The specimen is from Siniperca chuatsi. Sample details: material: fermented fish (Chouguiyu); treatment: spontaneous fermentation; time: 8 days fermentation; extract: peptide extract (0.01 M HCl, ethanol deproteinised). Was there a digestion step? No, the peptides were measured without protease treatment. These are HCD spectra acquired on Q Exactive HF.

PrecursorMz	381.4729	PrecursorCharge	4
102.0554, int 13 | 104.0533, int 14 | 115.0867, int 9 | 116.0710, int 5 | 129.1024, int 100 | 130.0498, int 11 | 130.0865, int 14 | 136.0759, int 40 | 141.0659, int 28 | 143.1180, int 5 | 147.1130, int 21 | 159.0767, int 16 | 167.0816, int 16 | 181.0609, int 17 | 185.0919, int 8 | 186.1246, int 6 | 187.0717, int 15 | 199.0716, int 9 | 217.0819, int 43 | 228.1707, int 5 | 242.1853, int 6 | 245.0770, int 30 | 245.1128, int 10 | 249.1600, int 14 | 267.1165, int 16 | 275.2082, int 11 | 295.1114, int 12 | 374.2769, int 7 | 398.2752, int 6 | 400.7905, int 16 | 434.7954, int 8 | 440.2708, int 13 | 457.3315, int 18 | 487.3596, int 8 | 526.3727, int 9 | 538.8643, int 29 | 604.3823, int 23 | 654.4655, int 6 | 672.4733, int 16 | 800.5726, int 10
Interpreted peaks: y1+ +K at 147.11, y2+ +K at 275.21, y3+ +V at 374.28, y4+ +L at 487.36, y6+ +GK at 672.47, y7+ +K at 800.57, y7++ at 400.79, y8++ +L at 457.33, y9++ +Y at 538.86, y10++ +M at 604.38, b2+ +AD at 187.07, y1-H2O+ at 129.10, y1-NH3+ at 130.09, a2+ at 159.08, int. GKLV at 398.28, imm E at 102.06, imm M at 104.05, imm Y at 136.08
Peptide call: ADEMYLKGKLVKK
Est. probability: 99%
Alternative assignments: none
Modified residues: none; Elemental formula: C69H119N17O19S; Error: +2.4 ppm; Cleavages seen: 10 of 12